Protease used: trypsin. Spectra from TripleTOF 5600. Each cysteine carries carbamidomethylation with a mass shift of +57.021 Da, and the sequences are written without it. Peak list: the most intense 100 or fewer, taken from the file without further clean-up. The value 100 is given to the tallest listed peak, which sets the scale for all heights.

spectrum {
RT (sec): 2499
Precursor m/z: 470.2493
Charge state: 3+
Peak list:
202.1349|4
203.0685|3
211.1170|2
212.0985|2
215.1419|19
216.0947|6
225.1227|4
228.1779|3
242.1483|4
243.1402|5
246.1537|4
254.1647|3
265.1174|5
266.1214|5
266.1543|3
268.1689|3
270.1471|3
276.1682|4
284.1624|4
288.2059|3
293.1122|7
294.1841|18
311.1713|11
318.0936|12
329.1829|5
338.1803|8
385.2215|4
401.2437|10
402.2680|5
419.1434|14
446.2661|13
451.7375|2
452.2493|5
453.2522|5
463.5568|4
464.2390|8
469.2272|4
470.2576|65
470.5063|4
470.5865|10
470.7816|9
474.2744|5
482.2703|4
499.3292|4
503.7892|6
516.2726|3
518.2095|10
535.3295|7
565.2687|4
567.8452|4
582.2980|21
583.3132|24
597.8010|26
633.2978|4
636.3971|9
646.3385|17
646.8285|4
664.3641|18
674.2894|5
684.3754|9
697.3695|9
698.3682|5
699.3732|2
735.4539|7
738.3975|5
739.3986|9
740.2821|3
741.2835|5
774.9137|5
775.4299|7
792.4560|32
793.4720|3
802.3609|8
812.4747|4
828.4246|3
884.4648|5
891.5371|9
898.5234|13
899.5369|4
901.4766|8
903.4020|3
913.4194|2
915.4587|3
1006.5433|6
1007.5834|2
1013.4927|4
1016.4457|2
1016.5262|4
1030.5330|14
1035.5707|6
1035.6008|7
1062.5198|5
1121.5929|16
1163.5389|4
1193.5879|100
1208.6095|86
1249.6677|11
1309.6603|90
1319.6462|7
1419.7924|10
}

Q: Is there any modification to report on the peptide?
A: Negative.

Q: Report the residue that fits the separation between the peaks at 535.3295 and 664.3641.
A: The gap is 129.0346, which matches glutamate (E), residue mass 129.0426.

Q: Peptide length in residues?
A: It contains 12 residues.

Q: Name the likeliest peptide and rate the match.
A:
- VTSDDVKEQIFK, probability 0.99

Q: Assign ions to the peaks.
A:
y_4^2: 268.1689
b_3-H2O: 270.1471
y_2-H2O: 276.1682
y_2: 294.1841
SDD internal: 318.0936
TSDD internal: 419.1434
y_7^2: 446.2661
precursor-H2O^3: 464.2390
y_8^2: 503.7892
b_5: 518.2095
y_4: 535.3295
y_11-H2O^2: 646.3385
y_11-NH3^2: 646.8285
y_5: 664.3641
y_6-NH3: 775.4299
y_6: 792.4560
y_7: 891.5371
y_8: 1006.5433
y_9: 1121.5929
y_10: 1208.6095
y_11: 1309.6603

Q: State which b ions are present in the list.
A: b5.

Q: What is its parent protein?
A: Small ribosomal subunit protein uS15 (RPS13, A0A060XXG2), residues 28 to 39.

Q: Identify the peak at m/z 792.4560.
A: The identity of the m/z 792.4560 peak is y_6: the last 6 residues (KEQIFK), charge 1+.

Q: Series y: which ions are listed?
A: y2, y4, y5, y6, y7, y8, y9, y10 and y11.